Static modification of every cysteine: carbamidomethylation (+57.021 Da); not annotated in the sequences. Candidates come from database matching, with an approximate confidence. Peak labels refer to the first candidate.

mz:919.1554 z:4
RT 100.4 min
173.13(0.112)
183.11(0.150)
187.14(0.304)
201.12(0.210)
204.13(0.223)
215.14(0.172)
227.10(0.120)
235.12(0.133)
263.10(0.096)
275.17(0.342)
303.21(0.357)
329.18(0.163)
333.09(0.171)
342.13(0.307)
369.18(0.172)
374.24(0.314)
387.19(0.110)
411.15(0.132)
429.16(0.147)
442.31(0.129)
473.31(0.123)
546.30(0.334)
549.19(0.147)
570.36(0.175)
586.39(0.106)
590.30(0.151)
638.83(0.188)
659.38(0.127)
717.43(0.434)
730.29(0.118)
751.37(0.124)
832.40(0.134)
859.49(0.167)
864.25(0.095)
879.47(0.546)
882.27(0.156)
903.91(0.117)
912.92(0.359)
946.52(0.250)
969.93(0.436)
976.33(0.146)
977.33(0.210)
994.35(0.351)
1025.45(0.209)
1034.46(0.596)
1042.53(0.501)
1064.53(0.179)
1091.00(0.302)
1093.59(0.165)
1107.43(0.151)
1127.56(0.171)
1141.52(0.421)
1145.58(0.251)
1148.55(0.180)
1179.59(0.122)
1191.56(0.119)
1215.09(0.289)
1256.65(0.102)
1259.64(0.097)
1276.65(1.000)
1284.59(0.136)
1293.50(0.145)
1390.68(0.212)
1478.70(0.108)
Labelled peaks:
* 303.21 = y2
* 546.30 = y5
* 659.38 = y6
* 879.47 = y8
* 1042.53 = y9
* 1179.59 = y10
* 590.30 = y10^2
* 1276.65 = y11
* 638.83 = y11^2
* 1390.68 = y12
* 832.40 = y14^2
* 969.93 = y16^2
* 1034.46 = y17^2
* 1091.00 = y18^2
* 1141.52 = y19^2
* 263.10 = b2
* 549.19 = b5
* 994.35 = b9
* 1107.43 = b10
* 1293.50 = b12
* 903.91 = y15-17^2
* 1025.45 = y17-18^2
* 864.25 = b8-17
* 977.33 = b9-17
* 173.13 = internal VT-28
* 183.11 = internal VT-18
* 187.14 = internal TI-28
* 201.12 = internal VT
* 215.14 = internal TI
* 235.12 = internal PH
* 333.09 = internal GDC
* 387.19 = internal GEVT
Proposed peptide: FDNGDCGDLLGEVTIEDCCLNPHYGYIGADRK 0.99
Mods: only the fixed ones
Theoretical neutral mass: 3672.5919 Da
Error: +0.2 ppm
Backbone bonds with an ion: 18 of 31
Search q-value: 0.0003
Protein: Properdin (LOC106566833, A0A1S3LII4)
Residues: 29-60
Taxon: Salmo salar
Measured neutral mass: 3672.592 Da

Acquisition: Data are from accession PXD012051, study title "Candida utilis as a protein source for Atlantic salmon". Taxonomy: Salmo salar. Sample details: material: blood plasma. Protease: trypsin. The instrument in this experiment was Q Exactive.